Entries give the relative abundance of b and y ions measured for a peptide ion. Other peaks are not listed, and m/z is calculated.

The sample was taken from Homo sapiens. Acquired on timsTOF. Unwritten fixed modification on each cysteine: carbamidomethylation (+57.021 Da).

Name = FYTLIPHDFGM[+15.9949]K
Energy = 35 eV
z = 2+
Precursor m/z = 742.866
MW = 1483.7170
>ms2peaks
1337.656 = 17 (y11),
1191.583 = 10 (b10),
1174.593 = 15 (y10),
1073.545 = 10 (y9),
987.493 = 11 (b8),
960.461 = 18 (y8),
847.377 = 100 (y7),
750.324 = 9 (y6),
638.355 = 24 (b5),
613.265 = 13 (y5),
525.271 = 14 (b4),
498.238 = 24 (y4),
412.187 = 19 (b3),
311.139 = 13 (b2)

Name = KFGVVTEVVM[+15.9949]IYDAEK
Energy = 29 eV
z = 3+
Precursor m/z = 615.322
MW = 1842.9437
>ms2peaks
1106.591 = 41 (b10),
984.471 = 52 (y8),
959.556 = 23 (b9),
885.402 = 58 (y7),
761.419 = 54 (b7),
738.367 = 19 (y6),
625.283 = 78 (y5),
531.329 = 96 (b5),
443.205 = 100 (y7 2+)

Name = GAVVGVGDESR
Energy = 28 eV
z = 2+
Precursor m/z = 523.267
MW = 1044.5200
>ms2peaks
917.469 = 26 (y9),
818.400 = 64 (y8),
719.332 = 100 (y7),
662.310 = 81 (y6),
563.242 = 65 (y5),
506.221 = 41 (y4),
483.293 = 27 (b6),
391.194 = 31 (y3),
384.224 = 45 (b5)